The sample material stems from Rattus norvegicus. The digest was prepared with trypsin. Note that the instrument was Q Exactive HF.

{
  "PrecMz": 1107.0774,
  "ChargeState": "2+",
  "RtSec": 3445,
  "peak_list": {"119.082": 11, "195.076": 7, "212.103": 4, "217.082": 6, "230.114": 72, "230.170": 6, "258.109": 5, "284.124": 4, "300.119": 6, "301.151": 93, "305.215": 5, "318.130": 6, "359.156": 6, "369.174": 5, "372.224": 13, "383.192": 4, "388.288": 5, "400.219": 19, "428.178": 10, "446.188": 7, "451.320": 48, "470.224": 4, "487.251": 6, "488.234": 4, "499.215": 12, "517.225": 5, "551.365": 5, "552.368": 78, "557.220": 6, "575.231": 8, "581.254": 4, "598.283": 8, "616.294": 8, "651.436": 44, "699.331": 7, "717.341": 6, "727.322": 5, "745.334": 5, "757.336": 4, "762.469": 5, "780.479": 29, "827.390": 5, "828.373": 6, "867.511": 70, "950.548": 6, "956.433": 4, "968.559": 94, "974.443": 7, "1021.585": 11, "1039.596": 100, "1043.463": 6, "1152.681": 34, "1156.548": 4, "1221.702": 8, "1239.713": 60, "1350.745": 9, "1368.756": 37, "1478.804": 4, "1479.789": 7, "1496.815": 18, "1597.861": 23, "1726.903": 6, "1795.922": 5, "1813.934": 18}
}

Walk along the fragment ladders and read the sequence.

A neutral mass of 2212.140 Da follows from the precursor at m/z 1107.0774 with charge 2+.

y series (read from the C-terminus; start 19.018, water plus a proton):
y1 451.320: +432.302 = K(+304.21)
y2 552.368: +101.048 = T
y3 651.436: +99.068 = V
y4 780.479: +129.043 = E
y5 867.511: +87.032 = S
y6 968.559: +101.048 = T
y7 1039.596: +71.037 = A
y8 1152.681: +113.085 = L/I
y9 1239.713: +87.032 = S
y10 1368.756: +129.043 = E
y11 1496.815: +128.059 = Q
y12 1597.861: +101.046 = T
y13 1726.903: +129.042 = E
y14 1813.934: +87.031 = S
Final y -> MH+: 399.21 = a gap that this step does not resolve

b-ion series, N-terminus onward, starting at 1.007 (a proton):
b2 230.114: +229.107 = possibly Q + T (order not shown)
b3 301.151: +71.037 = A
b4 400.219: +99.068 = V
b5 487.251: +87.032 = S
b6 616.294: +129.043 = E
b7 717.341: +101.047 = T
b9 974.443: +257.102 = possibly A + W, or C(+57.02) + P, or E + Q (order not shown)

From these steps alone: {229.107}AVSETQESLATSEVTK[TMTpro]. Mass does not tell L from I, so L stands for either.

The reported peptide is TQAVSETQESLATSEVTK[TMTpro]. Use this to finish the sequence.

TQ weighs 229.106, for the gap of 229.107.
Total: 2212.140 Da calculated, 2212.140 Da from the precursor.

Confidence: almost certain
Fragment assignments: 212.10 = b2-18; 217.08 = int SE; 230.11 = b2; 258.11 = int QE; 284.12 = b3-17; 300.12 = int SET-18; 301.15 = b3; 305.22 = cleaved tag; 318.13 = int SET; 359.16 = int ETQ; 372.22 = a4; 383.19 = b4-17; 400.22 = b4; 446.19 = int SETQ; 451.32 = y1; 470.22 = b5-17; 487.25 = b5; 552.37 = y2; 598.28 = b6-18; 616.29 = b6; 651.44 = y3; 699.33 = b7-18; 717.34 = b7; 762.47 = y4-18; 780.48 = y4; 827.39 = b8-18; 828.37 = b8-17; 867.51 = y5; 950.55 = y6-18; 956.43 = b9-18; 968.56 = y6; 974.44 = b9; 1021.59 = y7-18; 1039.60 = y7; 1043.46 = b10-18; 1152.68 = y8; 1156.55 = b11-18; 1221.70 = y9-18; 1239.71 = y9; 1350.75 = y10-18; 1368.76 = y10; 1478.80 = y11-18; 1479.79 = y11-17; 1496.82 = y11; 1597.86 = y12; 1726.90 = y13; 1795.92 = y14-18; 1813.93 = y14